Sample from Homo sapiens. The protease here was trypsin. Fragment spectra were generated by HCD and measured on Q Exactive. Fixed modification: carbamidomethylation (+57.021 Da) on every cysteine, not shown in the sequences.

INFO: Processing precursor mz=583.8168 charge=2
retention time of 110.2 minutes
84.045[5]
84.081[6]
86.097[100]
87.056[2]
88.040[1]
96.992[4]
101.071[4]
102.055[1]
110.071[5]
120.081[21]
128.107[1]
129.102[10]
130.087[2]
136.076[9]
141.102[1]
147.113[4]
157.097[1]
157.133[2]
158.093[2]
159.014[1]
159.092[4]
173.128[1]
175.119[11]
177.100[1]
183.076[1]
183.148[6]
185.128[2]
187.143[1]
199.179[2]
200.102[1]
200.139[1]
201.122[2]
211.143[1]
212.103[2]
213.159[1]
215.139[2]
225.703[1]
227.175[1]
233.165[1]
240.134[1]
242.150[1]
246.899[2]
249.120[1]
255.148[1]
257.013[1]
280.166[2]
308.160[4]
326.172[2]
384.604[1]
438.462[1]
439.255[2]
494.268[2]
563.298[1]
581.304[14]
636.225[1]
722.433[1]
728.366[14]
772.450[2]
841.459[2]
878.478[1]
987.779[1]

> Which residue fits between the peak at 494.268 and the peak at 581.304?
The spacing of 87.036 matches serine (S), whose residue mass is 87.032.

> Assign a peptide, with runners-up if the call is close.
[Gln->pyro-Glu]-QTLLFSATFR, secure

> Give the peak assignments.
* 84.045 = a1
* 86.097 = immonium L/I
* 101.071 = immonium Q
* 120.081 = immonium F
* 158.093 = y1-NH3
* 175.119 = y1
* 187.143 = int(TL-CO)
* 199.179 = int(LL-CO)
* 215.139 = int(TL)
* 227.175 = int(LL)
* 308.160 = b3-H2O
* 326.172 = b3
* 439.255 = b4
* 494.268 = y4
* 563.298 = y5-H2O
* 581.304 = y5
* 728.366 = y6
* 841.459 = y7

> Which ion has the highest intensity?
The ion observed at m/z 86.097 is immonium L/I. It represents the immonium ion of leucine or isoleucine.

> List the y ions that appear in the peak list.
y1, y4, y5, y6 and y7.